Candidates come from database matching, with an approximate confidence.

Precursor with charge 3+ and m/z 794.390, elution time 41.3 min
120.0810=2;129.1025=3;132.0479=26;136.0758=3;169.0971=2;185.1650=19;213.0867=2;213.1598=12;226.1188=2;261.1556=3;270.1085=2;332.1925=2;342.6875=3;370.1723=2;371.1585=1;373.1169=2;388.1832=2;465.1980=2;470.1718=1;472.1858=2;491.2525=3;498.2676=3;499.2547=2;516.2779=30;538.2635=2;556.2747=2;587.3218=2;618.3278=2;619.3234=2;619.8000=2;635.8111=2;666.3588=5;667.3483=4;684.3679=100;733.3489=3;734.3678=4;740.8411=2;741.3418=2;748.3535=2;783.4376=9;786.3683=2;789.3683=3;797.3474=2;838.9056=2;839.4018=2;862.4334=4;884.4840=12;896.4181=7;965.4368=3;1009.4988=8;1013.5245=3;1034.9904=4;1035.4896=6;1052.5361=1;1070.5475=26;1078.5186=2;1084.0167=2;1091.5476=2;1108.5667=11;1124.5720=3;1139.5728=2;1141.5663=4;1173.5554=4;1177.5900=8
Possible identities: {"(carb)-VIYDKDQFVC(cam)GETVPAPSANK": 0.70, "VIYDK(carb)DQFVC(cam)GETVPAPSANK": 0.20}
Same sequence; the site is what is uncertain.
Protein: Diphthamide biosynthesis protein 3 (DPH3, Q96FX2); Neutral mass: 2380.148 Da
What each peak is under the best match: immonium F (120.0810) | y1-H2O (129.1025) | immonium Y (136.0758) | PA internal (169.0971) | y2 (261.1556) | y3 (332.1925) | y7^2+ (342.6875) | PSAN internal (370.1723) | y5-H2O (498.2676) | y5-NH3 (499.2547) | y5 (516.2779) | PAPSAN internal (538.2635) | y7-H2O (666.3588) | y7 (684.3679) | y8 (783.4376) | y9 (884.4840) | y10 (1013.5245) | y11-H2O (1052.5361) | y11 (1070.5475)

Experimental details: The material is from Homo sapiens. Protease for the digest: trypsin. Dissociation method: HCD.